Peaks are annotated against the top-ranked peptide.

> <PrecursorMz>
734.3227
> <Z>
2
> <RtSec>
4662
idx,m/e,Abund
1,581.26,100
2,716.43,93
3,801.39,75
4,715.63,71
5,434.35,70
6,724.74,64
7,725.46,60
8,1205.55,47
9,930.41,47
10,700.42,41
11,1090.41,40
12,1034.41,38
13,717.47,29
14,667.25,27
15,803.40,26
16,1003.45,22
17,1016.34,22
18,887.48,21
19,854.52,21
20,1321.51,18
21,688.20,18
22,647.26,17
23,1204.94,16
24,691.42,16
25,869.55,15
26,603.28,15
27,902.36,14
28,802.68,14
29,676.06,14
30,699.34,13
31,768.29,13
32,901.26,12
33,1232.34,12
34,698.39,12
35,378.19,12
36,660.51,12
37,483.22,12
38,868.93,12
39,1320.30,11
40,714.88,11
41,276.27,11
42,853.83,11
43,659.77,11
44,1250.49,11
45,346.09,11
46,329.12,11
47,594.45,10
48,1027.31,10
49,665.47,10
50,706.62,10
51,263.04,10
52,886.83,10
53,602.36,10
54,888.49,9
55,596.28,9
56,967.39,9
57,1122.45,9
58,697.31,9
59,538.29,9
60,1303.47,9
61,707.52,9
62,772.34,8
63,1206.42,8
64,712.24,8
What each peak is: b2+ 263.04 | b3+ 378.19 | b4+ 538.29 | y10++ 603.28 | b5+ 667.25 | y6+ 700.42 | p-H2O++ 725.46 | b6+ 768.29 | y7+ 801.39 | y8+ 930.41 | y9+ 1090.41 | y10+ 1205.55 | y10+ 13C 1206.42 | y11-NH3+ 1303.47
First choice: FDDC[Carbamidomethyl]ETLFSEAK[Label:13C(6)] (prob. 99%)
Formula: C57[13C]6H92N14O24S | Theoretical neutral mass: 1466.6331 Da | Explained intensity: 29% | Cleavages seen: 5 of 11 | From protein: Mitochondrial import receptor subunit TOM70 (TOM70, P07213) | Residues: 447-458 | Protein's organism: Saccharomyces cerevisiae | Precursor neutral mass: 1466.631 Da | Residues the ladder does not order: F1-D2, L7-K12

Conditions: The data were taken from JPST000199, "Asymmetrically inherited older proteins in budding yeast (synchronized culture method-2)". The specimen is from Saccharomyces cerevisiae. Experimental condition: run type: fraction series; material: daughter cells; time: one synchronized cell cycle from virgin G1 cells; fraction: 1. Enzyme: trypsin. Measurements were performed with LTQ Orbitrap as the instrument. Fragment m/z values are accurate only to about 0.5.